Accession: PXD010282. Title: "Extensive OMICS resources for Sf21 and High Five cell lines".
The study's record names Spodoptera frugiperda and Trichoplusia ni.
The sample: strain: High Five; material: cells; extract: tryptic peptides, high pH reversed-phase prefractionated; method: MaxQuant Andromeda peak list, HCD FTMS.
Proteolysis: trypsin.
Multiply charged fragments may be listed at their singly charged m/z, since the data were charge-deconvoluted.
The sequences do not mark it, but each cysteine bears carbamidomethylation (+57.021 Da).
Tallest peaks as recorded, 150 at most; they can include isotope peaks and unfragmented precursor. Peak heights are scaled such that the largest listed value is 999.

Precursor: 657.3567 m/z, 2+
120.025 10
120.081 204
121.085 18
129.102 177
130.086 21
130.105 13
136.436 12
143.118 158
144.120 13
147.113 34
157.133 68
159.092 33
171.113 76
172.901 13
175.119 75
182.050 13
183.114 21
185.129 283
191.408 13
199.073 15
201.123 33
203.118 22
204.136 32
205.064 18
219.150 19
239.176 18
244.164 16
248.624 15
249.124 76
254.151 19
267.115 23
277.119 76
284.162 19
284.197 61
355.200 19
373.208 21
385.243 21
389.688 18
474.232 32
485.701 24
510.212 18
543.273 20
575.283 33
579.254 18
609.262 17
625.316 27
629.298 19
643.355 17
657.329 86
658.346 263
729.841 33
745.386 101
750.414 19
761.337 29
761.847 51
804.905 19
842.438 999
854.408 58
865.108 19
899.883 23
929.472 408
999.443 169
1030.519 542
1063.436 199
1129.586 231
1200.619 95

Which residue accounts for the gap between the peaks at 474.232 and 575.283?
Gap: 101.051 | Match: threonine (T) | Residue mass: 101.048

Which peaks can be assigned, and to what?
| m/z | ion |
|---|---|
| 842.438 | y8 |
| 1030.519 | y10 |
| 929.472 | y9 |
| 185.129 | b2 |
| 1129.586 | y11 |
| 143.118 | int. AV-CO |
| 745.386 | y7 |
| 1200.619 | y12 |
| 171.113 | int. AV |
| 175.119 | y1 |
| 157.133 | a2 |
| 284.197 | b3 |
| 575.283 | y5 |
| 201.123 | int. VT |
| 474.232 | y4 |
| 183.114 | int. VT-H2O |
| 385.243 | b4 |
| 355.200 | int. SPGL |
| 144.120 | int. AV-CO 13C |

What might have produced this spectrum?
{"IAVTSPGLTSPDR": "99%"}

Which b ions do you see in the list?
b2, b3 and b4.

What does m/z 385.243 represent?
Peak m/z 385.243 -> b4: the first 4 residues (IAVT), charge 1+.